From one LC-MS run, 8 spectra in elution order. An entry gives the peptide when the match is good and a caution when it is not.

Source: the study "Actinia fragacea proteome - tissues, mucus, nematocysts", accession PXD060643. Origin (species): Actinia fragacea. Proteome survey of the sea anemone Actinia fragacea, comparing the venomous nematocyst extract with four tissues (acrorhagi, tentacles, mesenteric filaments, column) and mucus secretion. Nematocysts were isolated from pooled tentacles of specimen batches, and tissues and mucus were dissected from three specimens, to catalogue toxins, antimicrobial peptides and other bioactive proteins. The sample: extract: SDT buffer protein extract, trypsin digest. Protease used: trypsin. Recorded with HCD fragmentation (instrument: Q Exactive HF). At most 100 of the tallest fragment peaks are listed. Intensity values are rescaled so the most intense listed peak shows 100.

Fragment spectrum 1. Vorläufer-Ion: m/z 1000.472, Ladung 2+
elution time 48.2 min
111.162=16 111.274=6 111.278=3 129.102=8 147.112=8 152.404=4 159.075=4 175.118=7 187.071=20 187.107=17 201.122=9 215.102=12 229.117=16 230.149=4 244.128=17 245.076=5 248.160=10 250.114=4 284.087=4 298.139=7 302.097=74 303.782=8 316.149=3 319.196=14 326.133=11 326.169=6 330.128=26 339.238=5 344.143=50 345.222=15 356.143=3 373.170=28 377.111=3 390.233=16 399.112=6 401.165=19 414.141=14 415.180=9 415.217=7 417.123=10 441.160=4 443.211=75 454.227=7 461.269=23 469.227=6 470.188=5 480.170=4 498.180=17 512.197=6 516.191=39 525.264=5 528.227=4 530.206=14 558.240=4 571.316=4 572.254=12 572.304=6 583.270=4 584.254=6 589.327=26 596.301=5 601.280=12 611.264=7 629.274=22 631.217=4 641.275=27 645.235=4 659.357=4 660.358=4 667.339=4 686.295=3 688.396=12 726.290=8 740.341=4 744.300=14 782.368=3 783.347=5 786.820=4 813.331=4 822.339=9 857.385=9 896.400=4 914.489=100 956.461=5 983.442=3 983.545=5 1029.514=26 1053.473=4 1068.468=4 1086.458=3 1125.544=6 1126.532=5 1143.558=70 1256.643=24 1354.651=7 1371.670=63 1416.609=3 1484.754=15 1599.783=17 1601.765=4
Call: unidentified

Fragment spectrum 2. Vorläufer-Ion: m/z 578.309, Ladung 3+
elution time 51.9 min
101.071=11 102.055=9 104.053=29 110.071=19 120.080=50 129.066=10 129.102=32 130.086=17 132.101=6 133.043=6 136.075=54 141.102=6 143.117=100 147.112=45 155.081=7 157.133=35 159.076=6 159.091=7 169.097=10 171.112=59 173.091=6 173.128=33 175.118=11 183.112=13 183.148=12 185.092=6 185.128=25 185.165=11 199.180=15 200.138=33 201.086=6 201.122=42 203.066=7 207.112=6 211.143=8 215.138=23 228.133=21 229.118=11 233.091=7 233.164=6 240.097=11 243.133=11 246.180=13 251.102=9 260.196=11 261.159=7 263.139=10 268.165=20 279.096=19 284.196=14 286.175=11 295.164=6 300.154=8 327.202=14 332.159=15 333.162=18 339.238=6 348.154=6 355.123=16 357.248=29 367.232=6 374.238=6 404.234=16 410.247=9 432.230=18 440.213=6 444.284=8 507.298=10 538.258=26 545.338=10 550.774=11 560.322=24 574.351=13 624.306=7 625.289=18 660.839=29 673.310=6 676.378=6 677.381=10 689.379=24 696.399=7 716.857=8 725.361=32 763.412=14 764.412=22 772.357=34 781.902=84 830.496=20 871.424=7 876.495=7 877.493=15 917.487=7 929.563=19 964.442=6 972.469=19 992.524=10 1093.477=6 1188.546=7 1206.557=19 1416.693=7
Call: AVLESLREDEFSPLK [0.99]
Explained intensity: 32% | Cleavages seen: 7 of 14 | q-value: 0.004
Labelled peaks:
- a2, 143.117
- y13++, 781.902
- b2, 171.112
- imm(F), 120.080
- y1, 147.112
- y12++, 725.361
- y1-H2O, 129.102
- y11++, 660.839
- y3, 357.248
- y1-NH3, 130.086
- int(FSP), 332.159
- b3, 284.196
- y2, 260.196
- imm(E), 102.055
- y4, 444.284
- y3-H2O, 339.238

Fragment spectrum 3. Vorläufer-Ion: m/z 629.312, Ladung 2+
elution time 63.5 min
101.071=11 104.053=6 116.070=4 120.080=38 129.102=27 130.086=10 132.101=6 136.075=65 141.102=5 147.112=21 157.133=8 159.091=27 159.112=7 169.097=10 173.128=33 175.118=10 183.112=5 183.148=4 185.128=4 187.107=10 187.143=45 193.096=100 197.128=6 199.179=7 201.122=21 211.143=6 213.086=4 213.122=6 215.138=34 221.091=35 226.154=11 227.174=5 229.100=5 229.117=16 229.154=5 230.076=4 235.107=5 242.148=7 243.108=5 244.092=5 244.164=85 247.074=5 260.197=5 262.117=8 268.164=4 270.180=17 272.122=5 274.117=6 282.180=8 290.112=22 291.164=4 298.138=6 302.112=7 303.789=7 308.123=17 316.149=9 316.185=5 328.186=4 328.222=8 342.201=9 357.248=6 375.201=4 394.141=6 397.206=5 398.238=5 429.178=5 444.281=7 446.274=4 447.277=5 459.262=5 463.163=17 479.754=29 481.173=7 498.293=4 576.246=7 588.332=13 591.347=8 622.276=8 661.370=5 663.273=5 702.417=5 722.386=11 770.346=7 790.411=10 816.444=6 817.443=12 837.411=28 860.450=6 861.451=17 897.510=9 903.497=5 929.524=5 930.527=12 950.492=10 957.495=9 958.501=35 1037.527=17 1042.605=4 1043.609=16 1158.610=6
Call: GYSLDMFSIPK [0.99]
Explained intensity: 43% | Cleavages seen: 9 of 10 | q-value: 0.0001
Labelled peaks:
- a2, 193.096
- y2, 244.164
- imm(Y), 136.075
- imm(F), 120.080
- b2, 221.091
- y7, 837.411
- y1-H2O, 129.102
- b3-H2O, 290.112
- y1, 147.112
- y9, 1037.527
- b3, 308.123
- y2-H2O, 226.154
- y6, 722.386
- y1-NH3, 130.086
- y8, 950.492
- int(SLD), 316.149
- y5, 591.347
- y4, 444.281
- int(DMFS), 481.173
- int(DMF), 394.141
- y3, 357.248
- imm(M), 104.053
- int(SLD-H2O), 298.138

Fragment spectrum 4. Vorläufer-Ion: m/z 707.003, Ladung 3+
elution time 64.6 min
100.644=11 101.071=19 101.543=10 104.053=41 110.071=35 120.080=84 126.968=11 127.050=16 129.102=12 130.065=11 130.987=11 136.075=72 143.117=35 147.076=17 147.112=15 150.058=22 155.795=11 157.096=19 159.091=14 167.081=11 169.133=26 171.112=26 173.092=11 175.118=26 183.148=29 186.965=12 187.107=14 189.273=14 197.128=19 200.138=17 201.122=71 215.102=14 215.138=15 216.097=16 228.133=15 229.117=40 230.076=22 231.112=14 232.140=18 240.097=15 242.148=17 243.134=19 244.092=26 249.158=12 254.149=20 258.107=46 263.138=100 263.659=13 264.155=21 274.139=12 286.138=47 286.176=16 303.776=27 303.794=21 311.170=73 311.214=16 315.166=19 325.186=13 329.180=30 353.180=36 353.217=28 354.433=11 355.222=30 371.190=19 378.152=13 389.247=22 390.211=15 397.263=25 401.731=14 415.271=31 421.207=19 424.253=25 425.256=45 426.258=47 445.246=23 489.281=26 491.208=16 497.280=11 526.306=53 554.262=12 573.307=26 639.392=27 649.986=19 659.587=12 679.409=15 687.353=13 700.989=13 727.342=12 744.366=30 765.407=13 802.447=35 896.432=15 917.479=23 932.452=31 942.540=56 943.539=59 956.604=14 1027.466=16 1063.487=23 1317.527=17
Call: DLGYFTTSGLMSTGNGANVGR picked at isotope +1 [0.98]
Explained intensity: 23% | Cleavages seen: 10 of 20 | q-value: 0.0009
Labelled peaks:
- imm(F), 120.080
- imm(Y), 136.075
- a2, 201.122
- b3, 286.138
- imm(M), 104.053
- b2, 229.117
- y10, 932.452
- y8, 744.366
- y1, 175.118
- y6, 573.307
- y4, 445.246
- y11, 1063.487
- y2, 232.140
- y7, 687.353
- parent-NH3+++, 700.989
- y8-NH3, 727.342

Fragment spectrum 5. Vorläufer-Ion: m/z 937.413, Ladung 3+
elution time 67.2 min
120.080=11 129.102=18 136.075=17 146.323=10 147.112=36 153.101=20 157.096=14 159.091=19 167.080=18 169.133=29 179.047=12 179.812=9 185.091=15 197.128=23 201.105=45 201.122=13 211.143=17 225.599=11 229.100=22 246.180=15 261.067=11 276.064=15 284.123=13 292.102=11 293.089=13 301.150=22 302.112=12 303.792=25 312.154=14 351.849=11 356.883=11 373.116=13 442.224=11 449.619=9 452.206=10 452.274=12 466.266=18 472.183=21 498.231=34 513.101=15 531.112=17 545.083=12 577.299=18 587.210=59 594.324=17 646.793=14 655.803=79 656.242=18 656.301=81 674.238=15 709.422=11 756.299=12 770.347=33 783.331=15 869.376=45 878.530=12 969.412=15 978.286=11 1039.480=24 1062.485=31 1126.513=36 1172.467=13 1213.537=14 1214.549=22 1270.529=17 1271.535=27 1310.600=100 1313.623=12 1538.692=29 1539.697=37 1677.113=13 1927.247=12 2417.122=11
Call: WDPVPDC(+57.02)VDSVPMPSSGIC(+57.02)DQGYVK picked at isotope +2 [0.99]
Explained intensity: 56% | Cleavages seen: 13 of 24 | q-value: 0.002
Labelled peaks:
- y12, 1310.600
- y12++ isotope, 656.301
- y12++, 655.803
- int(PDC(+57.02)VD), 587.210
- y7, 869.376
- y14 isotope, 1539.697
- y1, 147.112
- y10, 1126.513
- b4, 498.231
- y14, 1538.692
- b11 isotope, 1271.535
- y9, 1039.480
- y11 isotope, 1214.549
- int(VPDC(+57.02)), 472.183
- imm(W), 159.091
- y1-H2O, 129.102
- y5-NH3, 577.299
- y4, 466.266
- y5, 594.324
- imm(Y), 136.075
- b11, 1270.529
- b8, 969.412
- int(PDC(+57.02)VDS), 674.238
- y2, 246.180
- y12-H2O++, 646.793
- int(DPV), 312.154
- y11, 1213.537
- int(PDC(+57.02)), 373.116
- b2, 302.112
- int(PSSGI), 442.224

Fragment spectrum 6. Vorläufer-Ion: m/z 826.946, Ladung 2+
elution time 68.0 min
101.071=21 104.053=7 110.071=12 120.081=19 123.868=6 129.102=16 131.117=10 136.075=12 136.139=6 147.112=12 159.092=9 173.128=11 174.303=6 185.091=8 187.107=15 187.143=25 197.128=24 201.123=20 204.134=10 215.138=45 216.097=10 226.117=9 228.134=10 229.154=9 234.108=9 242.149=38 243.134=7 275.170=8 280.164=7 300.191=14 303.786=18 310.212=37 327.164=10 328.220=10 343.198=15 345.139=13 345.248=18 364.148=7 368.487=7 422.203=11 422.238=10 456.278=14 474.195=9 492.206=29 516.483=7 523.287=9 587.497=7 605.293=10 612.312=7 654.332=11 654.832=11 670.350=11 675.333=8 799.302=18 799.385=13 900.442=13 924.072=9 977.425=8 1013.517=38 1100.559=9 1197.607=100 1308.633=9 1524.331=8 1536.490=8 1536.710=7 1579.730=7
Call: LTLQPSLTEFTFAGK [0.99]
Explained intensity: 63% | Cleavages seen: 13 of 14 | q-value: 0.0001
Labelled peaks:
- y11, 1197.607
- b2, 215.138
- y9, 1013.517
- int(LQ), 242.149
- b3-H2O, 310.212
- a2, 187.143
- b2-H2O, 197.128
- imm(Q), 101.071
- int(SL), 201.123
- imm(F), 120.081
- y1-H2O, 129.102
- y2-NH3, 187.107
- int(TLQ), 343.198
- b4, 456.278
- y7, 799.385
- y8, 900.442
- y1, 147.112
- y12-NH3++, 654.832
- y12-H2O++, 654.332
- y6, 670.350
- int(SL-CO), 173.128
- b3, 328.220
- y4, 422.238
- y2, 204.134
- y5, 523.287
- y12-NH3, 1308.633
- int(QP), 226.117
- y10, 1100.559
- int(PS), 185.091
- y3, 275.170
- int(PSLTEF), 675.333

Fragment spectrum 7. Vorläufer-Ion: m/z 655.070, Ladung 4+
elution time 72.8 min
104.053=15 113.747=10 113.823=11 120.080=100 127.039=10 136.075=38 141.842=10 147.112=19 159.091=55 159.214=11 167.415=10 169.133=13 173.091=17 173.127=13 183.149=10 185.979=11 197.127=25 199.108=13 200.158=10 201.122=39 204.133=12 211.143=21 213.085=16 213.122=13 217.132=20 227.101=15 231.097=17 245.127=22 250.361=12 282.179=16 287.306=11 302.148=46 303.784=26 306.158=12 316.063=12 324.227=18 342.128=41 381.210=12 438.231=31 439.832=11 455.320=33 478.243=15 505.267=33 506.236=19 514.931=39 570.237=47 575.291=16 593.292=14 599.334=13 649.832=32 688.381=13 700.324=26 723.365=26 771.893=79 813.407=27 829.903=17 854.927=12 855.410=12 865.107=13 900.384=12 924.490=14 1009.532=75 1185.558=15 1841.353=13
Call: ATFWPEDIDPFLC(+57.02)THVIHSFGK [0.98]
Explained intensity: 44% | Cleavages seen: 12 of 21 | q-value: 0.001
Labelled peaks:
- imm(F), 120.080
- y13++, 771.893
- imm(W), 159.091
- int(PEDID), 570.237
- b3-H2O, 302.148
- int(PED), 342.128
- y13+++, 514.931
- y11++, 649.832
- y4, 438.231
- y12++, 723.365
- b4, 506.236
- y1, 147.112
- b2, 173.091
- y5, 575.291
- a4, 478.243
- y10++, 593.292
- y8, 924.490
- y6, 688.381
- y2, 204.133

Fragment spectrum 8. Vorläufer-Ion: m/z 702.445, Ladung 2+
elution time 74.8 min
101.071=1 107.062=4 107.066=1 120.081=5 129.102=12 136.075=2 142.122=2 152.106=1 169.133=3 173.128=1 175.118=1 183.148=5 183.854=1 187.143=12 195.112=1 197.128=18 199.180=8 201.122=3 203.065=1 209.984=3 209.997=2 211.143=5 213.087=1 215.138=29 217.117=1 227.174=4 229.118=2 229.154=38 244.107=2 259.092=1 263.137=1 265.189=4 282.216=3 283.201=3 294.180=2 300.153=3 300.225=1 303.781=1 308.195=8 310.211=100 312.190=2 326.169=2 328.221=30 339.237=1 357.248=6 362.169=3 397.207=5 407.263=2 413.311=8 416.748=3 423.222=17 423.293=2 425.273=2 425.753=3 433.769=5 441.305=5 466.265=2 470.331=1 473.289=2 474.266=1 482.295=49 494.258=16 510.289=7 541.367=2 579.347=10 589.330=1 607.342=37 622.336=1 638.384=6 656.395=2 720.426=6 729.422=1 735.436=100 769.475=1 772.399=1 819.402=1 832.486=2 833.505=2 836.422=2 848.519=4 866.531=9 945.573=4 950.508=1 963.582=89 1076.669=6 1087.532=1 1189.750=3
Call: LTILPPIDALKPL [0.99]
Explained intensity: 72% | Cleavages seen: 10 of 12 | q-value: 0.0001
Labelled peaks:
- b3-H2O, 310.211
- y9, 963.582
- y9++, 482.295
- y2, 229.154
- int(PPIDAL), 607.342
- b3, 328.221
- b2, 215.138
- b2-H2O, 197.128
- int(PPID), 423.222
- int(PPIDA), 494.258
- a2, 187.143
- y8, 866.531
- int(IL-CO), 199.180
- a4, 413.311
- int(LPP), 308.195
- int(PIDAL), 510.289
- y10, 1076.669
- y6-H2O, 638.384
- y3, 357.248
- int(PIDA), 397.207
- y8++, 433.769
- b4, 441.305
- y2-H2O, 211.143
- int(IL), 227.174
- y8-H2O, 848.519
- y9-H2O, 945.573
- int(ID-CO), 201.122
- int(IDA), 300.153
- y11, 1189.750
- y6, 656.395
- y5, 541.367
- b4-H2O, 423.293
- int(PID), 326.169
- int(TILP), 425.273
- int(ID), 229.118
- y9-H2O++, 473.289
- int(PP), 195.112
- y7, 769.475
- y3-H2O, 339.237
- a3, 300.225
- y4, 470.331